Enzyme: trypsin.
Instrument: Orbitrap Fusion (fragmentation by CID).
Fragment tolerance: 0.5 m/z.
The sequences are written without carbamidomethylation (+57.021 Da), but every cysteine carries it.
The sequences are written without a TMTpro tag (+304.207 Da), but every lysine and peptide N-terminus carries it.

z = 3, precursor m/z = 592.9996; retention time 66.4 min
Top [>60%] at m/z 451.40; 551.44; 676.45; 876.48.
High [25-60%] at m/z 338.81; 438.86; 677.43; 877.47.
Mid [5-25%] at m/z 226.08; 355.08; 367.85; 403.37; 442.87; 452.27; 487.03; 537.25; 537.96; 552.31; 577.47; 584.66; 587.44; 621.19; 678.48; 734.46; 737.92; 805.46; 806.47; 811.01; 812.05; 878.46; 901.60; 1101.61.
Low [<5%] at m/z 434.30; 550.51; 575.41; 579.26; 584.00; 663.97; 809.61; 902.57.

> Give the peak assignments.
226.08 = y1++; 338.81 = y3++; 367.85 = b3++; 403.37 = b4++; 438.86 = b5++; 451.40 = y1; 452.27 = y1 13C; 487.03 = y6++; 551.44 = b7++; 676.45 = y3; 677.43 = y3 13C; 734.46 = b3; 805.46 = b4; 806.47 = b4 13C; 876.48 = b5; 877.47 = b5 13C; 901.60 = y5; 902.57 = y5 13C; 1101.61 = b7

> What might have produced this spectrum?
EYHAAPQPQK
Match confidence: very strong

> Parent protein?
Unconventional myosin-XIX (MYO19, Q96H55), residues 92 to 101.